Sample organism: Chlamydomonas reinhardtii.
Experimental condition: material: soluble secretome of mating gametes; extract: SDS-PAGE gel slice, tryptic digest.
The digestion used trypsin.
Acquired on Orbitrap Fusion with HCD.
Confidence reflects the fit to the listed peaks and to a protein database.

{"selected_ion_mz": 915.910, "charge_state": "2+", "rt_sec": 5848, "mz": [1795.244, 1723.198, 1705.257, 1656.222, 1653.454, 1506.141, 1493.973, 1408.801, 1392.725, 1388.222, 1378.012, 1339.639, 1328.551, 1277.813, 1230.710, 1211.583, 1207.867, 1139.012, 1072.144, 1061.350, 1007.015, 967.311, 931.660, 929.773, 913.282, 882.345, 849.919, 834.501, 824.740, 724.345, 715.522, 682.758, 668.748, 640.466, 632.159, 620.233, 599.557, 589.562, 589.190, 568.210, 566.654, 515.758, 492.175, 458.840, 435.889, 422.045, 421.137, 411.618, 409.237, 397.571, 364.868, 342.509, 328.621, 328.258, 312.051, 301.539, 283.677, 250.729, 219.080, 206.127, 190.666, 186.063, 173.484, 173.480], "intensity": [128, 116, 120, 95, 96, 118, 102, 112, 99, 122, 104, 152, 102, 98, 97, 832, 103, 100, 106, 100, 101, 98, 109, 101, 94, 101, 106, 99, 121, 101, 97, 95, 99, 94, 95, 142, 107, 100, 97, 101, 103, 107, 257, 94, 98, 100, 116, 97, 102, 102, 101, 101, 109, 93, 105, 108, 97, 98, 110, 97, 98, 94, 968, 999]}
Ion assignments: 1211.583 is y9; 1339.639 is y10 +Q; 421.137 is b4; 492.175 is b5 +A; 620.233 is b6 +Q
Match: SDM(ox)AAQPQDYTVWFR (low)
Observed mass: 1829.805 Da